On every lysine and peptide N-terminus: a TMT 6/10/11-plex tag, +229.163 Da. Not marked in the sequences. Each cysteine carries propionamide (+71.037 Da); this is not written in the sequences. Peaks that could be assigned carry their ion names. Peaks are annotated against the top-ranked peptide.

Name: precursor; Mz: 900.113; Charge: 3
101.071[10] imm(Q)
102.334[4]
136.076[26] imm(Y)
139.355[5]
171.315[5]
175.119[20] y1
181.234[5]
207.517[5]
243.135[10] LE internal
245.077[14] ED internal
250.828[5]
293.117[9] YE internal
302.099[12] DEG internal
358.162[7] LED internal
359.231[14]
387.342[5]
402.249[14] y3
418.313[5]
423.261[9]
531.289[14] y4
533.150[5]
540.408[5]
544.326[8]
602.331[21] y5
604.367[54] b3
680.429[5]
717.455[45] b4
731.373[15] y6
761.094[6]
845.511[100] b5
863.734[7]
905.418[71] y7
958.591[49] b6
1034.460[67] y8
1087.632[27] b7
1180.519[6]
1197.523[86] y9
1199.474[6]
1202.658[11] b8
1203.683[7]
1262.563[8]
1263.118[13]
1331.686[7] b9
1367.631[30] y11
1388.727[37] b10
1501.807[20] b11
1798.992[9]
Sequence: IFNIQLEDEGLYECEAENIR
How sure: 0.99
Alternatives: none
Modified residues: only the fixed ones
Elemental formula: C115[13C]4H185N28[15N]O40S
Monoisotopic mass: 2697.3159 Da
Protein: Contactin-1 (Cntn1, P12960)
Location: 297-316
Species: Mus musculus
Observed mass: 2697.317 Da
Stretches of unproven order: I1-N3, N18-I19

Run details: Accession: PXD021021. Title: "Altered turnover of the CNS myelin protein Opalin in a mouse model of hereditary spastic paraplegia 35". Sample from Mus musculus. Sample details: material: brain myelin; mixed conditions: wild type and FA2H knockout at 6, 13 and 17 months. The protein sample was treated with trypsin for digestion. Instrument = LTQ Orbitrap Velos. The peak lists were processed by MaxQuant, which moves fragments of known charge to their 1+ m/z.